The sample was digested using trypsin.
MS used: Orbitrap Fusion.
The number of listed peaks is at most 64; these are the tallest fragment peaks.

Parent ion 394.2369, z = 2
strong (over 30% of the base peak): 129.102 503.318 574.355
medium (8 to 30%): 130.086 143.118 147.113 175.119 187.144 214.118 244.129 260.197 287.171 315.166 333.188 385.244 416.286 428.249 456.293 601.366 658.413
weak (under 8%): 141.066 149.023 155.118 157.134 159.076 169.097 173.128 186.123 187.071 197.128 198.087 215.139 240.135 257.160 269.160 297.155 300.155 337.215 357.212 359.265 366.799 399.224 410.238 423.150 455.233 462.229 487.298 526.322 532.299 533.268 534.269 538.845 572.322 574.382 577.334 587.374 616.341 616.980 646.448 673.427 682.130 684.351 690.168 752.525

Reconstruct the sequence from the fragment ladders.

The precursor m/z of 394.2369 at charge 2+ translates to a neutral mass of 786.459 Da.

y ladder (C-terminus first), start = water + proton (19.018):
y1 147.113: +128.095 = K
y2 260.197: +113.084 = L/I
y3 359.265: +99.068 = V
y4 416.286: +57.021 = G
y5 503.318: +87.032 = S
y6 574.355: +71.037 = A
y7 673.427: +99.072 = V
What is left from the last y ion to MH+: 114.04 = a gap consistent with N, or G + G

Reading, N- to C-terminus: [gap 114.04]VASGVLK (unresolved stretches are given as masses). Any L could be I.

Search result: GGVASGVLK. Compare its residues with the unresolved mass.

GG accounts for the 114.04 gap (calc. 114.043).
The peptide's calculated mass is 786.460 Da.

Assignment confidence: 0.99
Ions assigned:
| m/z | ion |
|---|---|
| 129.10 | y1-H2O |
| 130.09 | y1-NH3 |
| 141.07 | AS-H2O internal |
| 147.11 | y1 |
| 159.08 | AS internal |
| 186.12 | a3 |
| 214.12 | b3 |
| 244.13 | SGV internal |
| 260.20 | y2 |
| 315.17 | GVAS internal |
| 337.22 | y7²⁺ |
| 357.21 | y8-NH3²⁺ |
| 359.27 | y3 |
| 416.29 | y4 |
| 503.32 | y5 |
| 574.36 | y6 |
| 673.43 | y7 |